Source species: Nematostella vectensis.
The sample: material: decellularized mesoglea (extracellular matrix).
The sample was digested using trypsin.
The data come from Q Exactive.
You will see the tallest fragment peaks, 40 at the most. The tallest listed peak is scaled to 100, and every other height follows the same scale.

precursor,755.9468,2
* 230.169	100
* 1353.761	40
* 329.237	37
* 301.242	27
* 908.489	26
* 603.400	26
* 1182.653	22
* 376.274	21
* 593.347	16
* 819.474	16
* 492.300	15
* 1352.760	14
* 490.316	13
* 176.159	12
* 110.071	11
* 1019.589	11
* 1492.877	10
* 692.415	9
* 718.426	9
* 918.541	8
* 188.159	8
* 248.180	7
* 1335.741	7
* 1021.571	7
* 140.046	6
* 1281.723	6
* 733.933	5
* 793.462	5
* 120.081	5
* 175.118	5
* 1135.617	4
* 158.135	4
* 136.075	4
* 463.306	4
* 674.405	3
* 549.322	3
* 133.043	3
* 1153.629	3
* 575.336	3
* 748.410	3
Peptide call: [+229.1629]-VYTVTDLNK[+229.1629]
Probability: 99%
Precursor mass error: -1.2 ppm
Cleavages seen: 8 of 8
Fragment matches: y1 +K[+229.1629] (376.274), y2 +N (490.316), y3 +L (603.400), y4 +D (718.426), y5 +T (819.474), y6 +V (918.541), y7 +T (1019.589), y8 +Y (1182.653), b1 +[+229.1629]-V (329.237), b2 +Y (492.300), b3 +T (593.347), b4 +V (692.415), b5 +T (793.462), b6 +D (908.489), b7 +L (1021.571), b8 +N (1135.617), b3-H2O (575.336), b4-H2O (674.405), a1 (301.242), imm. Y (136.075), whole tag (230.169)